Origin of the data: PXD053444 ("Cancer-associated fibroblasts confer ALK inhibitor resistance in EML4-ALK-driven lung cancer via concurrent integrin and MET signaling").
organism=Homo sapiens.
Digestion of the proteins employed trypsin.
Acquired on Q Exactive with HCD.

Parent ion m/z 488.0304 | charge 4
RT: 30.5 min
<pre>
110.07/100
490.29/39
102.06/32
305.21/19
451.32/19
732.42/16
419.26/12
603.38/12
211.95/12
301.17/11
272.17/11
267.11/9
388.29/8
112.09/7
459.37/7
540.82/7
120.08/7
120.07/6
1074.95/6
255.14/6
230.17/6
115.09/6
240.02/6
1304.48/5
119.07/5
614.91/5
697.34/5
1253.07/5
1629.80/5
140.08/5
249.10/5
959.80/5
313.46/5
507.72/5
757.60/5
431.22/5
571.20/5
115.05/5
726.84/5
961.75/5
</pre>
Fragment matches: imm H (110.07) | b2+ (490.29) | imm E (102.06) | intact tag (305.21) | b4+ (732.42) | b1+ (419.26) | b3+ (603.38) | y2+ (272.17) | int EH (267.11) | imm R-NH3 (112.09) | y9++ (540.82) | y2-NH3+ (255.14) | int EH-H2O (249.10)
Proposed sequence: [+304.2071]-NAIEHPVRTNQIPR (fairly high)
Calculated monoisotopic mass: 1948.0927 Da
Bonds covered: 6 of 13
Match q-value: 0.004